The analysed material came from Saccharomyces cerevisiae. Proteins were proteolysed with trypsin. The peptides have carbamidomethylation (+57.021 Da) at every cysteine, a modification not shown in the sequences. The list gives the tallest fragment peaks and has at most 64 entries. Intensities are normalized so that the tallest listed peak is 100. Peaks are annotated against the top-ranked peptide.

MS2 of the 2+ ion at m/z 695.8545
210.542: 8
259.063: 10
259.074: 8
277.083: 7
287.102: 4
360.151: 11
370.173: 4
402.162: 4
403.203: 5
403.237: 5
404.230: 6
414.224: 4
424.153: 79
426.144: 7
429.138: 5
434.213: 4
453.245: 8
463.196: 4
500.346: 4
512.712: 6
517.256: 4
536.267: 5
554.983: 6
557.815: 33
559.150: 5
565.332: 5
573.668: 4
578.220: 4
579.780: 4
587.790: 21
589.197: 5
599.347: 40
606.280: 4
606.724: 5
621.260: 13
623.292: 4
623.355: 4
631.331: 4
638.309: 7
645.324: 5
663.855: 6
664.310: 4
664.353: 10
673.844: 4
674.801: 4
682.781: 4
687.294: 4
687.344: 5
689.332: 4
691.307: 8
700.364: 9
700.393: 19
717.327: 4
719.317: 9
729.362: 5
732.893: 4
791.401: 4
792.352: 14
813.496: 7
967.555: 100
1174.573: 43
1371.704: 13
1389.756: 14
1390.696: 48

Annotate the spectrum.
  403.237 y3 +QQK
  599.347 y5 +PV
  700.393 y6 +T
  813.496 y7 +L
  967.555 y9 +PG
  557.815 y10++ +F
  277.083 b2 +M[+15.9949]E
  424.153 b3 +F
  578.220 b5 +PG
  691.307 b6 +L
  792.352 b7 +T
  259.074 b2-H2O
  360.151 b3-CH4SO
  663.855 prec-CH4SO++
  687.344 prec-NH3++
  1390.696 prec
  453.245 int. PVQQ
  565.332 int. PGLTPV

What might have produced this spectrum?
M[+15.9949]EFPGLTPVQQK
How sure: 99%

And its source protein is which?
ATP-dependent RNA helicase MSS116, mitochondrial (MSS116, P15424), residues 124 to 135.